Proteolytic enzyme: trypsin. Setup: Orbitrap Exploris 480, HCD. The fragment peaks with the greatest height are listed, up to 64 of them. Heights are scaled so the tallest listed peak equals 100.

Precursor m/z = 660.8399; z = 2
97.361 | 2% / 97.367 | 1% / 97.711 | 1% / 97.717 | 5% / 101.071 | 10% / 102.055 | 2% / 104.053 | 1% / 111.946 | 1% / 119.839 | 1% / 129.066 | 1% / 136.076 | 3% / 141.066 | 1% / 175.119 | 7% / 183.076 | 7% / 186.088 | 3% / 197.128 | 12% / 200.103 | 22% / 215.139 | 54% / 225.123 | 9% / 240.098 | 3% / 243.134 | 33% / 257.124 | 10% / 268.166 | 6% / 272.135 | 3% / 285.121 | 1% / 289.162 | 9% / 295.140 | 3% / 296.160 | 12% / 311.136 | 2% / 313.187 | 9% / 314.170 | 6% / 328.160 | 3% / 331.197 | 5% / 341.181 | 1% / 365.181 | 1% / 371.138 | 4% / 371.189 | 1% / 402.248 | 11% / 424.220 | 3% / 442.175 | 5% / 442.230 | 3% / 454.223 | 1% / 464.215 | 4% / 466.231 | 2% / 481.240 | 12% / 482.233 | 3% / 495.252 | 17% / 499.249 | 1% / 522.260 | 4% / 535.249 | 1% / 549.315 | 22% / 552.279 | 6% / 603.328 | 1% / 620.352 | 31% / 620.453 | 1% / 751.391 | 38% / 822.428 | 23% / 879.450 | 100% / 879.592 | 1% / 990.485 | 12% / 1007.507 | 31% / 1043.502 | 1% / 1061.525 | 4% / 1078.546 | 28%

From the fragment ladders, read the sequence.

The precursor ion (m/z 660.8399, charge 2+) has a neutral mass of 1319.665 Da.

From the C-terminus, the y series, with water plus one proton (19.018) as its origin:
y1 175.119: +156.101 = R
y2 289.162: +114.043 = N
y3 402.248: +113.086 = L/I
y4 549.315: +147.067 = F
y5 620.352: +71.037 = A
y6 751.391: +131.039 = M
y7 822.428: +71.037 = A
y8 879.450: +57.022 = G
y9 1007.507: +128.057 = Q
y10 1078.546: +71.039 = A
MH+ - last y ion: 242.13 = a gap that may be E + L/I, or K + N (this step gives no order)

In the b series, reading runs from the N-terminus and begins at a proton (1.007):
b2 243.134: +242.127 = a gap that may be E + L/I, or K + N (this step gives no order)
b3 314.170: +71.036 = A
b4 442.230: +128.060 = Q
b5 499.249: +57.019 = G

The steps fix {242.127}AQGAMAFLNR, where a mass stands for residues that they leave open. L is written for L/I.

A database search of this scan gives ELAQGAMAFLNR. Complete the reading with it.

Gap 242.127 -> EL (242.127)
Total: 1319.666 Da calculated, 1319.665 Da from the precursor.

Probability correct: 99%
Marked peaks:
101.07 Q immonium
102.06 a1
104.05 M immonium
129.07 internal GA
175.12 y1
186.09 internal QG
200.10 internal AQ
215.14 a2
225.12 b2-H2O
243.13 b2
257.12 internal AQG
272.14 y2-NH3
289.16 y2
296.16 b3-H2O
313.19 internal LAQ
314.17 b3
328.16 internal AQGA
402.25 y3
424.22 b4-H2O
442.23 b4
481.24 b5-H2O
499.25 b5
549.32 y4
552.28 b6-H2O
603.33 y5-NH3
620.35 y5
751.39 y6
822.43 y7
879.45 y8
990.49 y9-NH3
1007.51 y9
1061.53 y10-NH3
1078.55 y10